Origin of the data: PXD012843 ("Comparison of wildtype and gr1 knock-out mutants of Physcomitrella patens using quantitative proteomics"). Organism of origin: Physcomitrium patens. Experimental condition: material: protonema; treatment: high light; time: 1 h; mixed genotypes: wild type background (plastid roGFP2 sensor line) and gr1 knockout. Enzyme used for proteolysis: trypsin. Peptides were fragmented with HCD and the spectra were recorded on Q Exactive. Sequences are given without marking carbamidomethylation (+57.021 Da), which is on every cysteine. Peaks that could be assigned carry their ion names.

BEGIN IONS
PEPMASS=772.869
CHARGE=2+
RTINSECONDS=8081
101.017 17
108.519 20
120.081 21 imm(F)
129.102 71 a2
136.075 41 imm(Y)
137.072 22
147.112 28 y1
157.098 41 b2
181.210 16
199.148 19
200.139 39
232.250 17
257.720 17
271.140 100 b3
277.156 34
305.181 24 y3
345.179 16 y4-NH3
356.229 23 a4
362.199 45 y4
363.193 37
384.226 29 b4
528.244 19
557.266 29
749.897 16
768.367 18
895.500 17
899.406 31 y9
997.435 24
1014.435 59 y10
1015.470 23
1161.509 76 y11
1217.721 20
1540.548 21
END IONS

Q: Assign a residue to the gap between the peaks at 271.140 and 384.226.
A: Difference 113.086, in line with leucine or isoleucine (L/I) (residue mass 113.084).

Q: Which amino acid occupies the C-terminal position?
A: K, that is, lysine.

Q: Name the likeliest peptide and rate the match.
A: GVNLFDTADSYGTGK (99%)

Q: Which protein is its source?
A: NADP-dependent oxidoreductase domain-containing protein (LOC112279415, A0A2K1L6V3), residues 88 to 102.

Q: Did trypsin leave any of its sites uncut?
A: Missed cleavages: none.

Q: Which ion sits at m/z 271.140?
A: m/z 271.140 is labelled b3, which refers to the first 3 residues (GVN), charge 1+.

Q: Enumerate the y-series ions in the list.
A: y1, y3, y4, y9, y10 and y11.